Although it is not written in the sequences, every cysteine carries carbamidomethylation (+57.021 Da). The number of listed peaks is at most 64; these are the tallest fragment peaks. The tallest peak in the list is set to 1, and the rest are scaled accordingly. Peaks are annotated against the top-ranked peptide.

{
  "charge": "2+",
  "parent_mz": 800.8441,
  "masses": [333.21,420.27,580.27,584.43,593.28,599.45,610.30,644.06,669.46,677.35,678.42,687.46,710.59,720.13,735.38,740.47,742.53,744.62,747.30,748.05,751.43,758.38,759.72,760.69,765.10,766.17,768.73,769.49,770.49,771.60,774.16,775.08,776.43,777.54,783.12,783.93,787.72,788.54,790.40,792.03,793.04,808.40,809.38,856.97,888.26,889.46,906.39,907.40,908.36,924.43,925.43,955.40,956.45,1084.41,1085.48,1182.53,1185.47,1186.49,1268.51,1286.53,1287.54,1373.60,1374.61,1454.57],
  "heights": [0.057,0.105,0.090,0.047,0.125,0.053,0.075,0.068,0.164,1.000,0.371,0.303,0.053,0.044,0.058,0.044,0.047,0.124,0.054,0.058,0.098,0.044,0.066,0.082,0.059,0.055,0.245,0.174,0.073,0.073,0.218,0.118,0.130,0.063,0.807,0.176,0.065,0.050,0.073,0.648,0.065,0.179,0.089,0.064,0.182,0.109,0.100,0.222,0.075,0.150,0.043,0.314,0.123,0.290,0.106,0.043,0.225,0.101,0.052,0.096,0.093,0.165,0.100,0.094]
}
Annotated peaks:
* 333.21 = y2 +WK
* 420.27 = y3 +S
* 580.27 = y4 +C
* 677.35 = y5 +P
* 808.40 = y6 +M
* 955.40 = y7 +M(+15.99)
* 1084.41 = y8 +E
* 1185.47 = y9 +T
* 593.28 = y9²⁺
* 1286.53 = y10 +T
* 1373.60 = y11 +S
* 687.46 = y11²⁺
* 744.62 = y12²⁺ +N
* 924.43 = b8
* 1454.57 = b12
* 790.40 = y6-H2O
* 735.38 = y12-H2O²⁺
* 776.43 = b7-NH3
* 906.39 = b8-H2O
* 907.40 = b8-NH3
* 792.03 = p-H2O²⁺
* 678.42 = y5 iso1
* 777.54 = b7-NH3 iso1
* 809.38 = y6 iso1
* 908.36 = b8-NH3 iso1
* 925.43 = b8 iso1
* 956.45 = y7 iso1
* 1085.48 = y8 iso1
* 1186.49 = y9 iso1
* 1287.54 = y10 iso1
* 1374.61 = y11 iso1
Match: LNSTTEM(+15.99)MPCSWK - 98%
Modifications: oxidation on M7
Chemical formula: C66H105N17O23S3
Intensity explained: 61%
Bond coverage: 12 of 12
Residues whose order the peaks leave open: none

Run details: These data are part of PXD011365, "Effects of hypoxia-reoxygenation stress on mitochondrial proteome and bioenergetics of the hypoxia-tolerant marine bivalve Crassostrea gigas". Species of origin: Magallana gigas. Proteolysis: trypsin. The fragment scans are low resolution (about ±0.5 m/z).